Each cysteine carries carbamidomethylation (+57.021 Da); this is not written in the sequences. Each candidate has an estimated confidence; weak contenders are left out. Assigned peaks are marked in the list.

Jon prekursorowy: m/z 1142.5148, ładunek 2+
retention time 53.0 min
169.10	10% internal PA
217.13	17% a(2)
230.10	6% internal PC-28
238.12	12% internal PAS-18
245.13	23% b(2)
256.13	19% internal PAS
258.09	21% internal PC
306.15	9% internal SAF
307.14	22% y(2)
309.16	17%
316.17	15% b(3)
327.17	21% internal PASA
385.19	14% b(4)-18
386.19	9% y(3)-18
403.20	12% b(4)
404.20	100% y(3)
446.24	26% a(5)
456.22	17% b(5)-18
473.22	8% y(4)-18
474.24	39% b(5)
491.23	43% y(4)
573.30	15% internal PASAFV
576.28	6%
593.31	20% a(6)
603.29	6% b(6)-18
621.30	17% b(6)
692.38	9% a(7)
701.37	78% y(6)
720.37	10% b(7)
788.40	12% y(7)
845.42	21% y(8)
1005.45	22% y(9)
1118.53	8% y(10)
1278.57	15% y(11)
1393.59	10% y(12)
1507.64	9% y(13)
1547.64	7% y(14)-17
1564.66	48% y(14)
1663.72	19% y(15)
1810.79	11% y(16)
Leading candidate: FPASAFVGNDCLCGSPLSPCK - firm
Theoretical neutral mass: 2283.0122 Da | Share of listed intensity explained: 97% | Backbone bonds with an ion: 17 of 20 | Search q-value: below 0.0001 | Residues whose order the peaks leave open: F1-P2, P16-L17, C20-K21

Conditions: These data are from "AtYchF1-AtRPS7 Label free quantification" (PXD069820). The specimen is from Arabidopsis thaliana. Digest: trypsin. Peptides were fragmented with HCD and the spectra were recorded on Orbitrap Fusion Lumos.